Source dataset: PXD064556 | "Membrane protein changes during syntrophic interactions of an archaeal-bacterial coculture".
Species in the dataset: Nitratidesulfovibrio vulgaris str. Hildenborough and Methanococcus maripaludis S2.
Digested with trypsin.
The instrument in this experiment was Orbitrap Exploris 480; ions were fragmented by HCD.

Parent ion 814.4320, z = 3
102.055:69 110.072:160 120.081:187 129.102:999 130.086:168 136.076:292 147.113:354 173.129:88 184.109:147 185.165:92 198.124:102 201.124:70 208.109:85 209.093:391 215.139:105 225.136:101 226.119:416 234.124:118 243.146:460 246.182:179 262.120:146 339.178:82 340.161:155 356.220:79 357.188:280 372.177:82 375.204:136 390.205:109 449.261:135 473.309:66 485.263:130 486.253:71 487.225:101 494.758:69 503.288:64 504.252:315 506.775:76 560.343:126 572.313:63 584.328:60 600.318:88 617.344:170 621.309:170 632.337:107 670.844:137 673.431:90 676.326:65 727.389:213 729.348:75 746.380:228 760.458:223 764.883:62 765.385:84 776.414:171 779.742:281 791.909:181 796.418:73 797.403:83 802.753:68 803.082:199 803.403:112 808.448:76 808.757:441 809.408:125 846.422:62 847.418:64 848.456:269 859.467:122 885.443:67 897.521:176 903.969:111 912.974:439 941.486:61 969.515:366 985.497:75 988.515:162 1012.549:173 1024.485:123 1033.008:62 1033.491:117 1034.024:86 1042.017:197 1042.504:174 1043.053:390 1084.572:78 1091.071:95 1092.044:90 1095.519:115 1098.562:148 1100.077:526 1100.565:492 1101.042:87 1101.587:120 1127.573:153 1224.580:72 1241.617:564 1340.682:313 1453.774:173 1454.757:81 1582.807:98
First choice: NKNFIELELVNDDHSLSNLVK [very high, 99%]
Modified residues: none
Monoisotopic mass: 2440.2598 Da
Precursor mass error: +5.9 ppm
Share of listed intensity explained: 75%
Backbone bonds with an ion: 20 of 20
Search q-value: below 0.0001
Protein's organism: Methanococcus maripaludis
Measured neutral mass: 2440.274 Da
Fragment ions: 147.113 -> y1, 246.182 -> y2, 473.309 -> y4, 560.343 -> y5, 673.431 -> y6, 760.458 -> y7, 897.521 -> y8, 449.261 -> y8++, 1012.549 -> y9, 506.775 -> y9++, 1127.573 -> y10, 1241.617 -> y11, 621.309 -> y11++, 1340.682 -> y12, 670.844 -> y12++, 1453.774 -> y13, 727.389 -> y13++, 1582.807 -> y14, 791.909 -> y14++, 848.456 -> y15++, 912.974 -> y16++, 969.515 -> y17++, 1043.053 -> y18++, 1100.077 -> y19++, 776.414 -> y20+++, 243.146 -> b2, 357.188 -> b3, 504.252 -> b4, 617.344 -> b5, 746.380 -> b6, 859.467 -> b7, 988.515 -> b8, 494.758 -> b8++, 1101.587 -> b9, 941.486 -> b16++, 1042.017 -> b18++, 1098.562 -> b19++, 129.102 -> y1-H2O, 130.086 -> y1-NH3, 1224.580 -> y11-NH3, 903.969 -> y16-H2O++, 1091.071 -> y19-H2O++, 225.136 -> b2-H2O, 226.119 -> b2-NH3, 339.178 -> b3-H2O, 340.161 -> b3-NH3, 486.253 -> b4-H2O, 487.225 -> b4-NH3, 600.318 -> b5-NH3, 729.348 -> b6-NH3, 1084.572 -> b9-NH3, 1033.008 -> b18-H2O++, 1033.491 -> b18-NH3++, 808.757 -> p-NH3+++, 173.129 -> internal-SL-CO, 201.124 -> internal-SL, 234.124 -> internal-NF-CO, 262.120 -> internal-NF, 356.220 -> internal-IEL, 372.177 -> internal-ELE, 375.204 -> internal-NFI, 390.205 -> internal-FIE, 485.263 -> internal-IELE, 503.288 -> internal-FIEL, 102.055 -> Imm-E, 110.072 -> Imm-H, 120.081 -> Imm-F